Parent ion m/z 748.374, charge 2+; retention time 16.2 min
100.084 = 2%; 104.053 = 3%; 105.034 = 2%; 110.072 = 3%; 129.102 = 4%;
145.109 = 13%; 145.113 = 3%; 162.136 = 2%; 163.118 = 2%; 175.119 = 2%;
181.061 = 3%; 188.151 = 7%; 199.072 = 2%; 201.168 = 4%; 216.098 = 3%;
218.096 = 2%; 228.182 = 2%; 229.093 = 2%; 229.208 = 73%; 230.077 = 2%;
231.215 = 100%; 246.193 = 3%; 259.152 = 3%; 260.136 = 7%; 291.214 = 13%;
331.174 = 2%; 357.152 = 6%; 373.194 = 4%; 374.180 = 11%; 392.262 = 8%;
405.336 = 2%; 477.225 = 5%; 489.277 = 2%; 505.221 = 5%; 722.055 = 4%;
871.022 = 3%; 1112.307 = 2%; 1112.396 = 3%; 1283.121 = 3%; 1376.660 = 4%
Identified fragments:
m/z 291.21: y1 +K(+144.10)
m/z 392.26: y2 +T
m/z 260.14: b1 +(+144.10)-N(+0.98)
m/z 374.18: b2 +N
m/z 505.22: b3 +M
m/z 489.28: y3-NH3
m/z 357.15: b2-NH3
m/z 477.23: a3
m/z 104.05: imm. M
m/z 145.11: whole tag
Sequences that fit: {"(+144.10)-N(+0.98)NMQSGVNNTK(+144.10)": "60%", "(+144.10)-NN(+0.98)MQSGVNNTK(+144.10)": "35%"}
Protein: NADH dehydrogenase [ubiquinone] iron-sulfur protein 4, mitochondrial (Ndufs4, Q9CXZ1) | Protein positions: 85-95 | Observed mass: 1494.733 Da

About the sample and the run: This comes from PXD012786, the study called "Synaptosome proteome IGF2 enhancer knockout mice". The sample comes from Mus musculus. Sample details: strain: 129S1 background; material: striatal synaptosomes; itraq channels: wild type and Igf2 enhancer knockout striatum pools. The protein sample was treated with trypsin for digestion. Instrument | Q Exactive.